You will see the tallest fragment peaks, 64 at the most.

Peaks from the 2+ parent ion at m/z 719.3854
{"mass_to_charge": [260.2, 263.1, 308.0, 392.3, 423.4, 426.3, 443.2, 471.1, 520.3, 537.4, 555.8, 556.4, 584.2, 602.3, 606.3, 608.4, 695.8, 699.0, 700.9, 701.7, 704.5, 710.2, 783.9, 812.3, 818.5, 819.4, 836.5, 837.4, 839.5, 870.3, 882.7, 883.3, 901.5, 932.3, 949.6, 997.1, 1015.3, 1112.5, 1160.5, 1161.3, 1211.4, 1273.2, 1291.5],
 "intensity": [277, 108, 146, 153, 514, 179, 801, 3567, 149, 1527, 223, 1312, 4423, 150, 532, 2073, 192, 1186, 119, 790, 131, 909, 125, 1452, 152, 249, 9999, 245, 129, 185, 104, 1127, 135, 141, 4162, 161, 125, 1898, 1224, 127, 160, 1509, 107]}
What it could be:
1. Q(+0.98)PVYIDLANYIK (0.99)
PTMs: deamidation on Q1 | Intensity explained: 75% | Bonds covered: 8 of 11
Explained peaks:
y2	260.2
y3	423.4
b4-H2O	471.1
y4	537.4
b5-H2O	584.2
b5	602.3
y10(2+)	606.3
y5	608.4
prec-H2O(2+)	710.2
y7-H2O	818.5
y7-NH3	819.4
y7	836.5
y7 13C	837.4
b8	901.5
y8	949.6
y9	1112.5
b10-H2O	1160.5
b10-H2O 13C	1161.3

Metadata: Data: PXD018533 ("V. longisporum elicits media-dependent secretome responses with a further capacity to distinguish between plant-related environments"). Source organism: Verticillium longisporum. Supernatant proteins precipitated with TCA/acetone, separated by 12% SDS-PAGE, lanes cut into ten slices, in-gel trypsin digestion; C18 PepMap nano-LC with LTQ Velos Pro MS/MS; Proteome Discoverer Sequest/Mascot search, spectral counting. Conditions of this sample: strain: Vl43; material: culture supernatant (exoproteome); medium: simulated xylem medium; time: 4 days in test medium after 4 days pre-culture. Proteins were cut into peptides with trypsin. MS instrument: LTQ Orbitrap Velos | fragmentation: CID. MS2 resolution: low (0.5 m/z tolerance).